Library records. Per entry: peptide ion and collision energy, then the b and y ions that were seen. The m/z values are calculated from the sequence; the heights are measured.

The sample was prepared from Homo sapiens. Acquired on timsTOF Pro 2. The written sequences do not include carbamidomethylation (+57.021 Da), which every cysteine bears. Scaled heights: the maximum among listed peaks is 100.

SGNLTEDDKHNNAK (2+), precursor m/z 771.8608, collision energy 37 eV
	259.104  53 <b3>
	332.193  46 <y3>
	372.188  51 <b4>
	446.236  100 <y4>
	473.235  85 <b5>
	583.295  71 <y5>
	602.278  49 <b6>
	711.390  40 <y6>
	717.305  10 <b7>
	826.417  50 <y7>
	832.332  34 <b8>
	941.444  54 <y8>
	960.427  39 <b9>
	1070.486  62 <y9>
	1097.486  19 <b10>
	1171.534  49 <y10>
	1211.529  24 <b11>
	1284.618  11 <y11>
	1325.572  17 <b12>
	1396.609  10 <b13>

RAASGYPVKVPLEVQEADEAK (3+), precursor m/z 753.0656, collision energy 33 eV
	352.180  42 <b7++>
	443.236  29 <b5>
	445.217  34 <y8++>
	462.219  21 <y4>
	465.761  59 <b9++>
	515.296  100 <b10++>
	563.822  29 <b11++>
	606.299  29 <b6>
	614.806  72 <y11++>
	620.364  33 <b12++>
	662.299  6 <y6>
	664.341  52 <y12++>
	790.358  30 <y7>
	802.421  54 <b8>
	862.970  14 <b16++>
	889.426  56 <y8>
	930.516  7 <b9>
	1018.469  6 <y9>
	1020.523  14 <b19++>
	1029.584  23 <b10>
	1131.553  8 <y10>
	1228.606  20 <y11>
	1239.721  14 <b12>
	1327.674  14 <y12>

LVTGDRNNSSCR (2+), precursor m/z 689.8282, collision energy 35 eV
	509.214  32 <y4>
	642.357  100 <b6>
	737.299  65 <y6>
	756.400  34 <b7>
	870.443  65 <b8>
	1044.507  61 <b10>
	1204.537  48 <b11>

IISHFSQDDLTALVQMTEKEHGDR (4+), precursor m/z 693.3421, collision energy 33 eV
	371.186  41 <y6++>
	464.730  100 <b8++>
	484.226  9 <y4>
	522.243  43 <b9++>
	598.335  9 <b5>
	613.269  21 <y5>
	615.780  21 <y10++>
	629.309  9 <b11++>
	665.314  57 <y11++>
	721.856  22 <y12++>
	741.364  19 <y6>
	807.899  69 <y14++>
	864.441  34 <y15++>
	971.454  40 <y8>
	1043.479  27 <b9>
	1043.497  29 <y18++>
	1102.495  55 <y9>
	1230.553  9 <y10>
	1329.622  25 <y11>

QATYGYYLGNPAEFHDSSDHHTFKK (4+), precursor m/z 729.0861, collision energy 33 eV
	275.208  28 <y2>
	301.151  30 <b3>
	330.695  20 <y5++>
	399.224  22 <y6++>
	422.276  10 <y3>
	456.738  21 <y7++>
	464.214  11 <b4>
	521.235  12 <b5>
	523.324  39 <y4>
	543.770  8 <y9++>
	601.283  4 <y10++>
	660.383  10 <y5>
	669.813  4 <y11++>
	684.299  18 <b6>
	743.347  31 <y12++>
	797.442  22 <y6>
	807.868  4 <y13++>
	843.387  29 <y14++>
	847.362  12 <b7>
	891.913  100 <y15++>
	914.402  16 <b16++>
	948.935  5 <y16++>
	960.446  10 <b8>
	977.446  40 <y17++>
	999.501  20 <y8>
	1017.468  4 <b9>
	1033.988  22 <y18++>
	1086.533  9 <y9>
	1115.519  35 <y19++>
	1131.510  15 <b10>
	1201.560  4 <y10>
	1225.562  10 <y21++>
	1228.563  4 <b11>
	1299.600  22 <b12>
	1338.619  6 <y11>
	1357.617  19 <y23++>
	1485.687  5 <y12>
	1614.729  4 <y13>

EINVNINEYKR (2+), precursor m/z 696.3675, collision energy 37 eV
	243.134  88 <b2>
	357.177  38 <b3>
	456.245  27 <b4>
	466.277  61 <y3>
	595.320  98 <y4>
	709.363  16 <y5>
	822.447  57 <y6>
	936.490  100 <y7>
	1035.558  16 <y8>
	1149.601  46 <y9>